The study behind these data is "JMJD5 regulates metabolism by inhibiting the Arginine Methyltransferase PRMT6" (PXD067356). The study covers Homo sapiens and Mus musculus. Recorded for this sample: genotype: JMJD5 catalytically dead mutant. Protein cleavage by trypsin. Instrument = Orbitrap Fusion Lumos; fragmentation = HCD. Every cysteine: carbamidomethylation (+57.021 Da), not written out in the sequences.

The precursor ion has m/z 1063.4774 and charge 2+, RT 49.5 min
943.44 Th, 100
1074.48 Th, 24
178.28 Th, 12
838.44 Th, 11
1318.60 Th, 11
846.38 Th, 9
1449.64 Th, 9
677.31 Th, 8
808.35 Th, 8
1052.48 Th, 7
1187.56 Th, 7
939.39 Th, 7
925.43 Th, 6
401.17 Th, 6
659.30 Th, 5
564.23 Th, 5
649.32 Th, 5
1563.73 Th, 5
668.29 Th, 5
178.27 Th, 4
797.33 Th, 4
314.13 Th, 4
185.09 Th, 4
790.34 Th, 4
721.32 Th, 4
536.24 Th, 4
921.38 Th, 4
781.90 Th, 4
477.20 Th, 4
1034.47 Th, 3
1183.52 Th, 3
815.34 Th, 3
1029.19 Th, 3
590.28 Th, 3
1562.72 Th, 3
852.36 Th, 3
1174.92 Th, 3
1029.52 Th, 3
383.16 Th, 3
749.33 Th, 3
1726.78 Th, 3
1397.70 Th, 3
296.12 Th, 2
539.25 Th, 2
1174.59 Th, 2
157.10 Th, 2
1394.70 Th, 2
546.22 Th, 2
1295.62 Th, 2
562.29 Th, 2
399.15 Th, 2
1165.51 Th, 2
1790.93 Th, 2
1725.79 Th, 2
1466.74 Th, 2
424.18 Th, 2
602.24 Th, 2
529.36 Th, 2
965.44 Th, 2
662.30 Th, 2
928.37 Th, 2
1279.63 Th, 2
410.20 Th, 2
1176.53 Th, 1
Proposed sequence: SPSEYLMMLMPPSQEEEK
Match confidence: strong
Not ruled out: SPESYLMMLMPPSQEEEK, very weak
These differ by one swap of neighbours.
PTMs: none
Calculated mass: 2124.9418 Da
Backbone bonds with an ion: 11 of 17
Protein match: DNA-directed RNA polymerase III subunit RPC5 (POLR3E, Q9NVU0)
Neutral mass: 2124.940 Da
Identified fragments for the leading candidate:
- 157.10: a2
- 185.09: b2
- 296.12: internal-PSE-18
- 314.13: internal-PSE
- 383.16: b4-18
- 401.17: b4
- 410.20: internal-PPSQ
- 477.20: internal-PSEY
- 536.24: a5
- 539.25: internal-PPSQE
- 546.22: b5-18
- 564.23: b5
- 590.28: internal-PSEYL
- 649.32: a6
- 659.30: b6-18
- 662.30: y5
- 668.29: internal-PPSQEE
- 677.31: b6
- 721.32: internal-PSEYLM
- 749.33: y6
- 790.34: b7-18
- 808.35: b7
- 846.38: y7
- 921.38: b8-18
- 925.43: y8-18
- 939.39: b8
- 943.44: y8
- 1034.47: b9-18
- 1052.48: b9
- 1074.48: y9
- 1165.51: b10-18
- 1183.52: b10
- 1187.56: y10
- 1318.60: y11
- 1449.64: y12
- 1562.72: y13
- 1563.73: y13 13C
- 1725.79: y14
- 1726.78: y14 13C